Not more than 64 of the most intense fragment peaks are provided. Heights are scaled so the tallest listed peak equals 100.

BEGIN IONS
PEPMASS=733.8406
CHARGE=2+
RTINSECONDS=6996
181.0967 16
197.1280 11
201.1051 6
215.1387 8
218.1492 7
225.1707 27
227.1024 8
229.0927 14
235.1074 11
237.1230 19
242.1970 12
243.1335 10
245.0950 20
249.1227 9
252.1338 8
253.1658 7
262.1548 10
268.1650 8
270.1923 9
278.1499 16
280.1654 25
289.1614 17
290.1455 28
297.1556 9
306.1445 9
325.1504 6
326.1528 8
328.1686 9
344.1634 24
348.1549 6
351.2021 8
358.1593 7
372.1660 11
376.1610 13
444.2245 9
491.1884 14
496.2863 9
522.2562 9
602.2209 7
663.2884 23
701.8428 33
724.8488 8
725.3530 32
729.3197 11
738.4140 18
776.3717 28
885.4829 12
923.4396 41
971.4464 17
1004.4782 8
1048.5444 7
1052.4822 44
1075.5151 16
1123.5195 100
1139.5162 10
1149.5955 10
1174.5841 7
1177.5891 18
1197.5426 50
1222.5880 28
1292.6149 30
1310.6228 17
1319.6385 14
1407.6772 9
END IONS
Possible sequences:
- M(+15.99)PVAEFLNMENR (0.99)
PTMs: oxidation on M1
Elemental formula: C62H99N17O20S2
Precursor mass error: -1.9 ppm
Intensity explained: 42%
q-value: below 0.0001
Species: Chlorobaculum tepidum
Observed mass: 1465.667 Da
Residues whose order the peaks leave open: N8-E10, N11-R12
Assignments:
289.1614  y_2
663.2884  y_5
776.3717  y_6
923.4396  y_7
1052.4822  y_8
1123.5195  y_9
1222.5880  y_10
1319.6385  y_11
245.0950  b_2
344.1634  b_3
181.0967  b_2-CH4SO
280.1654  b_3-CH4SO
326.1528  b_3-H2O
351.2021  b_4-CH4SO
701.8428  precursor-CH4SO^2
268.1650  internal-PVA
348.1549  internal-AEF
Looks chimeric with: RIPELEFYEDR [z=2] - b_2 270.1923, y_2 290.1455, b_4 496.2863, y_5 729.3197, b_6 738.4140, b_7 885.4829, y_7 971.4464, b_8 1048.5444, b_9 1177.5891, y_9 1197.5426, b_10 1292.6149, y_10 1310.6228

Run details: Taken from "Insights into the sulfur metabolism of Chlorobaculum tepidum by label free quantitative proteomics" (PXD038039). Source species: Chlorobaculum tepidum TLS. Recorded for this sample: material: whole cell lysate; time: 20 hours post incubation. Proteins were proteolysed with trypsin. Fragmentation method: HCD.